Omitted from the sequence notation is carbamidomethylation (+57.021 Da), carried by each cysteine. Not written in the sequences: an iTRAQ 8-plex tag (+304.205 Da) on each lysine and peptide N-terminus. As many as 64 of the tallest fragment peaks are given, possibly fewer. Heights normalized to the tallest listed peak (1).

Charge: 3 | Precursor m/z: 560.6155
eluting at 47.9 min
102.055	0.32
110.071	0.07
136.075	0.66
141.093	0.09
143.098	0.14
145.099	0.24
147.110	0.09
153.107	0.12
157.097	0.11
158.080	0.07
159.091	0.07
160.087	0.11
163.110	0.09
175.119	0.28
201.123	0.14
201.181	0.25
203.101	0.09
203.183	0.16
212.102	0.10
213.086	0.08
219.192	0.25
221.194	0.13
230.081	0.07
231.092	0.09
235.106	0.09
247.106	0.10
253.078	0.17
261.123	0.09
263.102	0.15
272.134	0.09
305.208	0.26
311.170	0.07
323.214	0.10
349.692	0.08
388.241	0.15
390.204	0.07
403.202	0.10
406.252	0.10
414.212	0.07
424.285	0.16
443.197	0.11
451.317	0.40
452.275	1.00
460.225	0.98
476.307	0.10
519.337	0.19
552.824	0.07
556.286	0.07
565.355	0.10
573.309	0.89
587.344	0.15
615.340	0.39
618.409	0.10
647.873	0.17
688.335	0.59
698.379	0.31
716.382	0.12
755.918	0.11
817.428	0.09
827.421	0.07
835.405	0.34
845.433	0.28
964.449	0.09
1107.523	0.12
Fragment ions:
175.119 → y1
403.202 → y3
460.225 → y4
573.309 → y5
688.335 → y6
835.405 → y7
964.449 → y8
452.275 → b1
615.340 → b2
716.382 → b3
845.433 → b4
1107.523 → b6
272.134 → y2-NH3
443.197 → y4-NH3
556.286 → y5-NH3
698.379 → b3-H2O
827.421 → b4-H2O
424.285 → a1
587.344 → a2
235.106 → FD-CO internal
263.102 → FD internal
102.055 → Imm-E
136.075 → Imm-Y
Leading candidate: FYTEFDLGNNR (confidence 0.99)
Modified residues: only the fixed ones; Elemental formula: C69[13C]7H110N19[15N]O23; Monoisotopic mass: 1678.8258 Da; Precursor mass error: -0.7 ppm; Matched intensity: 59%; Cleavages seen: 9 of 10; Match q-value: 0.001; Neutral mass: 1678.825 Da; Stretches of unproven order: none

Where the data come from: Taxonomy: Penaeus vannamei. Sample details: material: hepatopancreas; treatment: white spot syndrome virus infection; time: 12 h post infection. enzyme=trypsin. The spectra were recorded on Q Exactive HF.